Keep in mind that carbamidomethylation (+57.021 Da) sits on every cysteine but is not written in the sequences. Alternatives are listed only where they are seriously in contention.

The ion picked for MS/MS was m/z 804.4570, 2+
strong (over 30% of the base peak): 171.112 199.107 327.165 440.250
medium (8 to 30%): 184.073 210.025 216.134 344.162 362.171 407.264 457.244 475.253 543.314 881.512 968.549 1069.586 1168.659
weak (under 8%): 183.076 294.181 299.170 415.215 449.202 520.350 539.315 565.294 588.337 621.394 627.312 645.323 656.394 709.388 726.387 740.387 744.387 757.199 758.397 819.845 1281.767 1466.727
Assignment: (fo)-GIQIVTSPYTILFK - 90%
Modifications: formylation on the N-terminus | Formula: C77H122N16O21 | Theoretical neutral mass: 1606.8970 Da | Matched intensity: 74% | Backbone bonds with an ion: 10 of 13 | Stretches of unproven order: G1-I2, P8-Y9, F13-K14
Explained peaks:
294.18	y2
407.26	y3
520.35	y4
621.39	y5
881.51	y7
968.55	y8
1069.59	y9
1168.66	y10
199.11	b2
327.17	b3
440.25	b4
539.32	b5
709.39	b7-H2O
171.11	a2
299.17	a3
344.16	internal-PYT-H2O
362.17	internal-PYT
449.20	internal-TSPY
475.25	internal-PYTI
588.34	internal-PYTIL

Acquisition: The sample was obtained from Salmo salar. Cleaved with trypsin. The peptides were measured on Q Exactive.